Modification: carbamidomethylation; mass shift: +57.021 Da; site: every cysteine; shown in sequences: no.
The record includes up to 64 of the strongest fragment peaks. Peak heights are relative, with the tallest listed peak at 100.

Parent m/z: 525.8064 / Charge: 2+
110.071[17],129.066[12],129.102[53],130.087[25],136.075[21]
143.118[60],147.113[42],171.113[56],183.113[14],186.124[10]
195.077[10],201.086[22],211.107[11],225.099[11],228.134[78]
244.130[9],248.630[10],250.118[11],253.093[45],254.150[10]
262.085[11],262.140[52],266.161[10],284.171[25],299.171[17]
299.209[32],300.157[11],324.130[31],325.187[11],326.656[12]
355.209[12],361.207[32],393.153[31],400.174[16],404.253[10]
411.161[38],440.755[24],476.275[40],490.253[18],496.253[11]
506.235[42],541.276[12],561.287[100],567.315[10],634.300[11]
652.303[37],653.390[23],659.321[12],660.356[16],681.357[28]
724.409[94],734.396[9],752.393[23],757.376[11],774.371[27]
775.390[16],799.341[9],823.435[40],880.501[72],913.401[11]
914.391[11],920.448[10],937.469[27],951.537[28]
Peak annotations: y1 +K 147.113 | y2 +H 284.171 | y3 +A 355.209 | y7 724.409 | y9 +GV 880.501 | y9²⁺ 440.755 | y10 +A 951.537 | y10²⁺ 476.275 | b2 +VA 171.113 | b3 +G 228.134 | y1-H2O 129.102 | y1-NH3 130.087 | y2-H2O 266.161 | a2 143.118 | int NAL 299.171 | Imm-H 110.071
Putative peptide: VAGVANALAHK (prob. 0.99)
Modified residues: none | Calculated monoisotopic mass: 1049.5982 Da | Intensity explained: 40% | Cleavages seen: 7 of 10 | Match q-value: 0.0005 | Cleavage: one end was not made by the enzyme

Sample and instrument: Derived from Homo sapiens. Recorded for this sample: material: skin. Cleavage enzyme: trypsin. The spectra come from Orbitrap Exploris 480, and fragmentation was by HCD.